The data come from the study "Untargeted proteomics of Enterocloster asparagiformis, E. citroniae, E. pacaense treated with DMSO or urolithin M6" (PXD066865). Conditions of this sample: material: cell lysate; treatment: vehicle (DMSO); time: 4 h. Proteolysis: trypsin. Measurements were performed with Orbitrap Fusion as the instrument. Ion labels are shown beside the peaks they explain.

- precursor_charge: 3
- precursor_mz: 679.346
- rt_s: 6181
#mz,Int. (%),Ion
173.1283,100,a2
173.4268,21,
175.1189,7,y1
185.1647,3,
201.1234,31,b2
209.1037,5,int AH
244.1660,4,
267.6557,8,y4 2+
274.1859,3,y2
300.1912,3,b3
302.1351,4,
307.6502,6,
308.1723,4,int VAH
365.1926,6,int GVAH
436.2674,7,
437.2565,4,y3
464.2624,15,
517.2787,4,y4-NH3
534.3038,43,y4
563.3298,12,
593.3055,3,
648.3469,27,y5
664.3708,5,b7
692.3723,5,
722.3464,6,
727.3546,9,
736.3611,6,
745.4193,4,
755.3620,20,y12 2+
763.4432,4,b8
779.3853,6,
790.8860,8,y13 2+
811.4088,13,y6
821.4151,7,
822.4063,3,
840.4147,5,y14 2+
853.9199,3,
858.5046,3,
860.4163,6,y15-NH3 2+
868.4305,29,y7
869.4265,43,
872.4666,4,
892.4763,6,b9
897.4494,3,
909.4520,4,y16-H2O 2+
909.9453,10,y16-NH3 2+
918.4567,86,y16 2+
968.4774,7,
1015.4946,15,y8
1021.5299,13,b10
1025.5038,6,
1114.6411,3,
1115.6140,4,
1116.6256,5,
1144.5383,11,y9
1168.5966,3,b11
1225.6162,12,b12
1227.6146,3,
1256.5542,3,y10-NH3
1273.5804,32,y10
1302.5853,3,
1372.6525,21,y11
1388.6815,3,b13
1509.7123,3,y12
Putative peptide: SIVGVAHVEEFGYNPYVR (0.99)
Modified residues: none; Explained intensity: 73%; Cleavages seen: 16 of 17; Residues whose order the peaks leave open: S1-I2